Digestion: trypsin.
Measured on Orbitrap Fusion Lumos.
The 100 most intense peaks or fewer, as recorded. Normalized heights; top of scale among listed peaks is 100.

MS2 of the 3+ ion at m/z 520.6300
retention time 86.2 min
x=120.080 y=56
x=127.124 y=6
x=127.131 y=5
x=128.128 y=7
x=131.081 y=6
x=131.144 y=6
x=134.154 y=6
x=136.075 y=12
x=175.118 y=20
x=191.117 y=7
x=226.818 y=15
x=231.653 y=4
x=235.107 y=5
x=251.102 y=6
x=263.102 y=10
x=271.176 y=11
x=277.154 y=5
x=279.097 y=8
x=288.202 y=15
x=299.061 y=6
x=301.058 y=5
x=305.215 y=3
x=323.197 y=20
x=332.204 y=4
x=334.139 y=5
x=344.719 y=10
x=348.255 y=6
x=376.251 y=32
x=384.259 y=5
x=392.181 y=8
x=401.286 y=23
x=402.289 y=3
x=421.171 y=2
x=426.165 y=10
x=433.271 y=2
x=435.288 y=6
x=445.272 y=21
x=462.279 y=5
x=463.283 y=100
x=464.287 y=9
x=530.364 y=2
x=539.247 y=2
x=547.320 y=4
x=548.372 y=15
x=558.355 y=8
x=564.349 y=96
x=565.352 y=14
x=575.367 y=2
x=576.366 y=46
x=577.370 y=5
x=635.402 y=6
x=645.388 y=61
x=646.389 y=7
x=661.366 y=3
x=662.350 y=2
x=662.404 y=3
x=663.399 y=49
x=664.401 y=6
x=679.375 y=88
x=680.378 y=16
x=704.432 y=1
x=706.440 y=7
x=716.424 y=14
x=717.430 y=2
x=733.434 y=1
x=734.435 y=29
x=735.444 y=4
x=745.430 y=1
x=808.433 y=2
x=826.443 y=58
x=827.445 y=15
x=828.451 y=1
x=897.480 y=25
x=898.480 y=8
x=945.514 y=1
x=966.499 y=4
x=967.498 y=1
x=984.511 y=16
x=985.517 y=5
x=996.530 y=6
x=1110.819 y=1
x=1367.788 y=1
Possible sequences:
* [+304.2071]-ASLSAFDYLIR - 0.99
Modified residues: a TMTpro tag on the N-terminus
Chemical formula: C66[13C]7H115N15[15N]2O20
Monoisotopic mass: 1558.8680 Da
Share of listed intensity explained: 91%
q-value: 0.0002
Precursor neutral mass: 1558.868 Da
What each peak is: 120.080 F immonium, 127.124 tag reporter, 127.131 tag reporter, 128.128 tag reporter, 131.144 tag reporter, 134.154 tag reporter, 136.075 Y immonium, 175.118 y1, 235.107 internal-FD-28, 251.102 internal-DY-28, 263.102 internal-FD, 271.176 y2-17, 277.154 internal-YL, 279.097 internal-DY, 288.202 y2, 305.215 intact tag, 334.139 internal-AFD, 348.255 a1, 376.251 b1, 384.259 y3-17, 392.181 internal-DYL, 401.286 y3, 402.289 y3 M+1, 421.171 internal-SAFD, 426.165 internal-FDY, 435.288 a2, 445.272 b2-18, 463.283 b2, 464.287 b2 M+1, 539.247 internal-FDYL, 547.320 y4-17, 548.372 a3, 558.355 b3-18, 564.349 y4, 565.352 y4 M+1, 576.366 b3, 577.370 b3 M+1, 635.402 a4, 645.388 b4-18, 646.389 b4-18 M+1, 661.366 y5-18, 662.350 y5-17, 663.399 b4, 664.401 b4 M+1, 679.375 y5, 680.378 y5 M+1, 706.440 a5, 716.424 b5-18, 717.430 b5-18 M+1, 734.435 b5, 735.444 b5 M+1, 808.433 y6-18, 826.443 y6, 827.445 y6 M+1, 828.451 y6 M+2, 897.480 y7, 898.480 y7 M+1, 966.499 y8-18, 967.498 y8-18 M+1, 984.511 y8, 985.517 y8 M+1, 996.530 b7